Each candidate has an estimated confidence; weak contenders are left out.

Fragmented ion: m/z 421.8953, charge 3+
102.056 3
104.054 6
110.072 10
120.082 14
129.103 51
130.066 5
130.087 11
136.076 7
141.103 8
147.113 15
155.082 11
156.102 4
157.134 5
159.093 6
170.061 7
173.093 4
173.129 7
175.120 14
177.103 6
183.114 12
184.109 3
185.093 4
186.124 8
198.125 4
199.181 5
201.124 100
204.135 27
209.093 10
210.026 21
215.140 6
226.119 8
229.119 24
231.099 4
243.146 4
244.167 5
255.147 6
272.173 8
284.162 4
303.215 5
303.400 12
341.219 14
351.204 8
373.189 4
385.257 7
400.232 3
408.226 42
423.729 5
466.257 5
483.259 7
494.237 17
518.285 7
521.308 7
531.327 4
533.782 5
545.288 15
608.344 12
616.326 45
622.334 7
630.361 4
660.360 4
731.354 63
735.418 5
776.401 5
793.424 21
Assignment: DLNKGQSIGFGK
Confidence in the match: 99%
Monoisotopic mass: 1262.6619 Da; Backbone bonds with an ion: 8 of 11; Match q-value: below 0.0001; Measured neutral mass: 1262.664 Da; Residues whose order the peaks leave open: D1-L2, N3-K4, G5-Q6
Peak labels: 120.082 imm(F); 129.103 y1-H2O; 130.087 y1-NH3; 147.113 y1; 186.124 y2-H2O; 201.124 a2; 204.135 y2; 229.119 b2; 351.204 y3; 408.226 y4; 518.285 y10(2+); 521.308 y5; 608.344 y6; 776.401 y8-NH3; 793.424 y8

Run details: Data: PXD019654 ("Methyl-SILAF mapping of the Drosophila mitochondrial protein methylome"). Organism: Drosophila melanogaster. Protein digestion was performed with trypsin. The method of fragmentation was HCD.